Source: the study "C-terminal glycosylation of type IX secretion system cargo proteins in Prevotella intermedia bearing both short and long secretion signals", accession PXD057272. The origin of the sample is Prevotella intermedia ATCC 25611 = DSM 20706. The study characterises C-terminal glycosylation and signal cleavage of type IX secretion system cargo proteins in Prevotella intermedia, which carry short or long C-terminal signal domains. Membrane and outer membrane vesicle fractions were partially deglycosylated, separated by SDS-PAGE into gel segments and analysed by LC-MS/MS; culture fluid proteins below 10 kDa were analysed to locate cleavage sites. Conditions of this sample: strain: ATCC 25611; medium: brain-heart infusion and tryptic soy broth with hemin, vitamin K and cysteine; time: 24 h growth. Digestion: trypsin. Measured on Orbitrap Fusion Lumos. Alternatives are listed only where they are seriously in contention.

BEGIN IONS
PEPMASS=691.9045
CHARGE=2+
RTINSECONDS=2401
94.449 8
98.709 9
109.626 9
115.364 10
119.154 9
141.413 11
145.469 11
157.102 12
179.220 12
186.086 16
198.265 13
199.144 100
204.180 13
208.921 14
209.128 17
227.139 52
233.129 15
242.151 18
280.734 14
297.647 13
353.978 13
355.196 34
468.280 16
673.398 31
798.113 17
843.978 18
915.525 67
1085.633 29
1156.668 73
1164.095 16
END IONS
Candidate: [+42.0106]-AIAGILENGNLKK - 0.35
Observed mass: 1381.794 Da
Fragment assignments:
673.398: y6
915.525: y8
1085.633: y10
1156.668: y11
227.139: b2
355.196: b4
468.280: b5
209.128: b2-H2O
199.144: a2
242.151: int(IAG)